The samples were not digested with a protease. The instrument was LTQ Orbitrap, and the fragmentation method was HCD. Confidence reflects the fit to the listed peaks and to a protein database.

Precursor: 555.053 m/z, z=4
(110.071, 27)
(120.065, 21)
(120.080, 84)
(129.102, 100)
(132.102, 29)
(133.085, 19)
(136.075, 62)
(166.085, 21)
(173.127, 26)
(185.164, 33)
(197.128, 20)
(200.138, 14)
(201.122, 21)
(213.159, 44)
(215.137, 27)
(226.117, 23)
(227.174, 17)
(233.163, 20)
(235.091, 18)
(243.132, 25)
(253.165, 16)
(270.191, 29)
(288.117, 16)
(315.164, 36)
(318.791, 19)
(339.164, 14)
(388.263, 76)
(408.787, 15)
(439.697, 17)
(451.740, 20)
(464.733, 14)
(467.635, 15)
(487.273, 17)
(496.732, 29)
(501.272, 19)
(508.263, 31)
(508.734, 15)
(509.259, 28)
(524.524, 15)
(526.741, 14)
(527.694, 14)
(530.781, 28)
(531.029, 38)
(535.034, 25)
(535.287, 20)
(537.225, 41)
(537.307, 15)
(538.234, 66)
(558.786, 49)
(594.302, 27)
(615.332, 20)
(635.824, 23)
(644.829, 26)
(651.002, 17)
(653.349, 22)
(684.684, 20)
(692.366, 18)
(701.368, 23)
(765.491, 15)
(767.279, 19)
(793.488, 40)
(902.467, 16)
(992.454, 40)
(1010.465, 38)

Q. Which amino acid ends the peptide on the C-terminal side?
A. L/I = leucine or isoleucine.

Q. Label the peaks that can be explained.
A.
- y1, 132.102
- imm Y, 136.075
- y2-17, 243.132
- b2-17, 253.165
- b2, 270.191
- internal DAT, 288.117
- internal SLN, 315.164
- b7(2+), 451.740
- b8(2+), 501.272
- b9(2+), 558.786
- b10(2+), 594.302
- b16(3+), 615.332
- b11-18(2+), 635.824
- b11(2+), 644.829
- b17(3+), 653.349
- b12-18(2+), 692.366
- b12(2+), 701.368
- b7, 902.467

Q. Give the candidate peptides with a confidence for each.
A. LRPKDYEVDATLKSLNNQI [near certain, 99%]

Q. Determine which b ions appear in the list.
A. b2, b7, b8, b9, b10, b11, b12, b16 and b17.

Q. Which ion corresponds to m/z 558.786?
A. m/z: 558.786 | Ion: b9(2+) | Description: the first 9 residues (LRPKDYEVD), charge 2+

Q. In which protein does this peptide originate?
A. Collagen alpha-2(I) chain (COL1A2, P08123), residues 1128 to 1146.

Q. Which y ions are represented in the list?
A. y1.